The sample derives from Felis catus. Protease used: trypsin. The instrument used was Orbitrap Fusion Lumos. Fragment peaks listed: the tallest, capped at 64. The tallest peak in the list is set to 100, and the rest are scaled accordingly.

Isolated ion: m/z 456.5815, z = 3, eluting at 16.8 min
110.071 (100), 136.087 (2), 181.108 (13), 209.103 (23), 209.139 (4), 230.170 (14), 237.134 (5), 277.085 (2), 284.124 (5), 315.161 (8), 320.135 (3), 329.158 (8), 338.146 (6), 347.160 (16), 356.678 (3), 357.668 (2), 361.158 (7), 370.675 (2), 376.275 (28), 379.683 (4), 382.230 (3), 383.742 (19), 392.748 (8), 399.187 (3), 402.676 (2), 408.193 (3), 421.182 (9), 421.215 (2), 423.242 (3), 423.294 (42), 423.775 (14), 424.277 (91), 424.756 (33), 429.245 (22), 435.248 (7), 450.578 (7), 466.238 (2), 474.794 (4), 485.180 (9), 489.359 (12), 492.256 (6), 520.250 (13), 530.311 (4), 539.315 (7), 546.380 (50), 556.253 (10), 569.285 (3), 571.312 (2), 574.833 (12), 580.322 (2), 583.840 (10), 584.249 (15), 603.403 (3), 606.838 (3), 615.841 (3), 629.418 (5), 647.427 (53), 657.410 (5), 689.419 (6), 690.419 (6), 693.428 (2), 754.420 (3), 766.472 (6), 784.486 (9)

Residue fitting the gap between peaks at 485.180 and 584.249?
The spacing of 99.069 matches valine (V), whose residue mass is 99.068.

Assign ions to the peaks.
376.275 y1, 489.359 y2, 546.380 y3, 647.427 y4, 784.486 y5, 392.748 y5 2+, 580.322 y8 2+, 615.841 y9 2+, 209.103 b2, 338.146 b3, 485.180 b4, 584.249 b5, 361.158 b6 2+, 629.418 y4-H2O, 766.472 y5-H2O, 383.742 y5-H2O 2+, 571.312 y8-H2O 2+, 583.840 y9-CH4SO 2+, 606.838 y9-H2O 2+, 320.135 b3-H2O, 421.182 b4-CH4SO, 520.250 b5-CH4SO, 402.676 b7-H2O 2+, 181.108 a2, 556.253 a5, 435.248 prec-CH4SO 3+, 450.578 prec-H2O 3+, 209.139 VH-CO internal, 237.134 VH internal, 277.085 EM(ox) internal, 110.071 immonium H, 230.170 tag ion

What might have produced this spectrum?
HAEM(ox)VHTGLK(tmt) (near certain, 99%)

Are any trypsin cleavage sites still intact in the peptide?
Count: 0.

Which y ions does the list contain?
y1, y2, y3, y4, y5, y8 and y9.

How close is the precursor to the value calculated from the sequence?
Theoretical m/z = 456.5816, thus error = -0.2 ppm.

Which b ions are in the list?
b2, b3, b4, b5 and b6.